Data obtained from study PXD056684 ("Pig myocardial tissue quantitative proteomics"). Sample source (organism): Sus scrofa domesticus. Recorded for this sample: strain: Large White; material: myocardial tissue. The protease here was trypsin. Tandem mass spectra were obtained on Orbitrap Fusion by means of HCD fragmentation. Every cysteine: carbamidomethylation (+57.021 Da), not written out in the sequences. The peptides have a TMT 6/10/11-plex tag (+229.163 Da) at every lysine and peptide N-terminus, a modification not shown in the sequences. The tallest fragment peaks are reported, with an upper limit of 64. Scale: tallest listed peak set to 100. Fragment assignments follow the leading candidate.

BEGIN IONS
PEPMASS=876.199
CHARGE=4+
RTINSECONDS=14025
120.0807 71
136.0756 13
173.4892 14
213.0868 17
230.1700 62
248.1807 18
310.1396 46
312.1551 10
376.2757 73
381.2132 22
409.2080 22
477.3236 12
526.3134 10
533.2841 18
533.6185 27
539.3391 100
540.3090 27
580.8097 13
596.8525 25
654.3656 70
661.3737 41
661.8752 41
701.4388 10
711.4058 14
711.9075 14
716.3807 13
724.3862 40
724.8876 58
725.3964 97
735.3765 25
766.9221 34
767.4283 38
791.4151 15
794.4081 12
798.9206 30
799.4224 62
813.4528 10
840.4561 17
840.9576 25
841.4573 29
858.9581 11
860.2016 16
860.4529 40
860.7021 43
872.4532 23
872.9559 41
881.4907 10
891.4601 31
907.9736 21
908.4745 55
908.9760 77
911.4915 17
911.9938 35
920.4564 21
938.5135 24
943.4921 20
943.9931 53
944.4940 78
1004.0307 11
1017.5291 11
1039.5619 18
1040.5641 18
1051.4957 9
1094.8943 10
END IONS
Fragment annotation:
mz,ion
376.28,y1 +K
539.34,y2 +Y
654.37,y3 +D
881.49,y5 +NL
938.51,y6 +G
1039.56,y7 +T
735.38,y11(2+)
540.31,b5(2+)
596.85,b6(2+) +I
661.37,b7(2+) +E
725.40,b8(2+) +Q
798.92,b9(2+) +M[Oxidation]
872.45,b10(2+) +F
907.97,b11(2+) +A
943.49,b12(2+) +A
860.20,parent-64(4+)
120.08,imm(F)
136.08,imm(Y)
230.17,whole tag
661.88,b7(2+) isotope
860.45,parent-64(4+) isotope
860.70,parent-64(4+) 2nd isotope
872.96,b10(2+) isotope
1040.56,y7 isotope
Rank 1: FSKEEIEQM[Oxidation]FAAFPPDVTGNLDYK plus a sodium ion in place of a proton (+21.982 Da), site not determined
Certainty: fairly confident, 90%
Neutral mass: 3500.767 Da